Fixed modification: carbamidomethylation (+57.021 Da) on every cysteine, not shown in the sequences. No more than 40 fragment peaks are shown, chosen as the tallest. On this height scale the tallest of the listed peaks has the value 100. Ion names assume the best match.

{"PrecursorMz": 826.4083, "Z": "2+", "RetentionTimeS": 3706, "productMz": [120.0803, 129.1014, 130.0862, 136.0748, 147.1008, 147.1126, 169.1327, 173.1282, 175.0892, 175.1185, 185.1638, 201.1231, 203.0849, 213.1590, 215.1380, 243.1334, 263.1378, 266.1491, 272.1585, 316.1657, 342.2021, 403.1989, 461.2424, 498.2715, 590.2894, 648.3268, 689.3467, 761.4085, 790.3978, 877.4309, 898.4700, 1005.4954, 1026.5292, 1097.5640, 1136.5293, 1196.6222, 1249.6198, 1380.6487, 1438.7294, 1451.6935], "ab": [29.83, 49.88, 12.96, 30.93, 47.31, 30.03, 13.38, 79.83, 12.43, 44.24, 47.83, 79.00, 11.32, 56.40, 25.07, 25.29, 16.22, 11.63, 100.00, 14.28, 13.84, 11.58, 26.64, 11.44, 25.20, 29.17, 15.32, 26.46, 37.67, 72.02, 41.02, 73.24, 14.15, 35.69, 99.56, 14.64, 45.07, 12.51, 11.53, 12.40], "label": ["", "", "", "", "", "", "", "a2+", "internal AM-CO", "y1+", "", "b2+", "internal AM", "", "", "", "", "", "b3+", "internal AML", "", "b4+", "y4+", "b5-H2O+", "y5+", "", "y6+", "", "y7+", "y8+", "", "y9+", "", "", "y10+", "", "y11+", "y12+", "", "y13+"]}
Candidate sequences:
  TVAMLMQSTVESAQR [99%]
PTMs: none
Formula: C67H118N20O24S2
Calculated monoisotopic mass: 1650.8069 Da
Error: -3.0 ppm
Backbone bonds with an ion: 11 of 14
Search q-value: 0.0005
Neutral mass: 1650.802 Da
Termini: one end was not made by the enzyme
Order not shown by the fragments: T1-V2, S12-Q14

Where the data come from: Organism of origin: Mus musculus. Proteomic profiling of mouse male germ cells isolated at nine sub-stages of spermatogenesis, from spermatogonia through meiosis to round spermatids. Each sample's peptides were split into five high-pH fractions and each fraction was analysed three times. Conditions of this sample: material: male germ cells; fraction: fraction 4. Proteins were digested with trypsin. Acquisition details: instrument Q Exactive HF, fragmentation HCD.